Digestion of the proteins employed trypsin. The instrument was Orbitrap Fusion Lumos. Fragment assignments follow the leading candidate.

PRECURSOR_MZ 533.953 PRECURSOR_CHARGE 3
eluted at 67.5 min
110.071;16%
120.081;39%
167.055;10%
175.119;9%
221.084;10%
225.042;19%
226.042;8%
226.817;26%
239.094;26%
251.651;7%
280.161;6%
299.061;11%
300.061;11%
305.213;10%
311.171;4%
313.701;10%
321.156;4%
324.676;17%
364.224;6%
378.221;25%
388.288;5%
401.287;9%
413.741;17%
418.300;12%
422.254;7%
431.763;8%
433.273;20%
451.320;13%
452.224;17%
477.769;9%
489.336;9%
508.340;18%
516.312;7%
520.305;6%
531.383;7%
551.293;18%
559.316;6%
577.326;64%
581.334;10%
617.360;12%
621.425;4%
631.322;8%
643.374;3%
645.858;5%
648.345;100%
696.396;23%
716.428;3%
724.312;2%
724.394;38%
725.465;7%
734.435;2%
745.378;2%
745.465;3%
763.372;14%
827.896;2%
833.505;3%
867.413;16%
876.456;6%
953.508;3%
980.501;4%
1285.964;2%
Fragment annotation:
- y1, 175.119
- y3, 452.224
- y4, 551.293
- y5, 648.345
- y5²⁺, 324.676
- y6, 763.372
- y7, 876.456
- b1, 433.273
- b2, 520.305
- b3, 577.326
- b4, 724.394
- y2-NH3, 321.156
- y5-NH3, 631.322
- b3-H2O, 559.316
- a4, 696.396
- int(PVN), 311.171
- imm(F), 120.081
- tag ion, 305.213
Rank 1: [TMTpro]-QSGFLDPVNYR (confident, 99%)
Modifications: a TMTpro tag on the N-terminus; Formula: C66[13C]7H111N17[15N]2O21; Intensity explained: 51%; Bonds covered: 9 of 10; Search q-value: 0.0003; Neutral mass: 1598.837 Da
Likely interfering peptide: [TMTpro]-LIGHHIADEQVTDILR, charge 4, m/z 534.30; its peaks: y3 401.287, y4 516.312, b2 531.383, y5 617.360, y6 716.428, b4 725.465